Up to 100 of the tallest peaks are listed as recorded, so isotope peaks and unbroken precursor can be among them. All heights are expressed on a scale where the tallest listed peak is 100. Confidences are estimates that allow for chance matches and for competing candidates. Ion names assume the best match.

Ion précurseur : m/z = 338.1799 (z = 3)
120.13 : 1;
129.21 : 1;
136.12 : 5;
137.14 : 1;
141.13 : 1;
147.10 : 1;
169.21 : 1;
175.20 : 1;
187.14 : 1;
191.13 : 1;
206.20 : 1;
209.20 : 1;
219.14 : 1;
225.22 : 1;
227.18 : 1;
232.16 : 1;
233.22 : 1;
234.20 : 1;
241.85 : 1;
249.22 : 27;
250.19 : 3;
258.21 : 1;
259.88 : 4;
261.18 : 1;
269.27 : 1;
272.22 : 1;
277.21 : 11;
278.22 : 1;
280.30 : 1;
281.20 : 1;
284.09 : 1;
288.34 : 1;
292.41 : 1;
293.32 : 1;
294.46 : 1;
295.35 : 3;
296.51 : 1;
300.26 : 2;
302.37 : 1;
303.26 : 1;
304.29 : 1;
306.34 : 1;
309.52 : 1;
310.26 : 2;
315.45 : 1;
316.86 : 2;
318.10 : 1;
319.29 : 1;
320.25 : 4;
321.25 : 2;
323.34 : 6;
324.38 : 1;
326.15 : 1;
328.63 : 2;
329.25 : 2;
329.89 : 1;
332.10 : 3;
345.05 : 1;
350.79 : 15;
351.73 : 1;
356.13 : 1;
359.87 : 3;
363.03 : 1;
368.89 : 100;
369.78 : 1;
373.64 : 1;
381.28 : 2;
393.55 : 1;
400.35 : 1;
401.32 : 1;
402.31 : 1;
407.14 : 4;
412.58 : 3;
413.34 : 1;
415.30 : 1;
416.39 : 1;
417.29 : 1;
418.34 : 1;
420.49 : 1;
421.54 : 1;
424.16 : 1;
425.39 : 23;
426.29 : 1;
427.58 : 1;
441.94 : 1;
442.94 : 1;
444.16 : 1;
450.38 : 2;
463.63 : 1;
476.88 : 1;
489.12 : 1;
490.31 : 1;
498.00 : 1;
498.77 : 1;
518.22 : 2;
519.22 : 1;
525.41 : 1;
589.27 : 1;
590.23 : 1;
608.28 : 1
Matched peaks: y6 2+ 368.89, a2 249.22, y7 2+ 425.39, b2 277.21, y4 2+ 259.88, y5 2+ 295.35, y6-H2O 2+ 359.87, b5 2+ 316.86
Ranking: {"YIFAHFSK": "99%"}
Mods: none
Elemental formula: C51H69N11O11
Monoisotopic mass: 1011.5178 Da
Share of listed intensity explained: 62%
Stretches of unproven order: F6-K8

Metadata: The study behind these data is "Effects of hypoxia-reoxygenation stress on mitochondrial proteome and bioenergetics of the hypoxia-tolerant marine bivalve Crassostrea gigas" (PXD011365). This sample is of Magallana gigas origin. Sample details: material: gill mitochondria; extract: phosphoprotein-enriched mitochondrial proteins. Proteins were digested with trypsin. Low-resolution MS/MS; allow 0.5 m/z on fragment masses.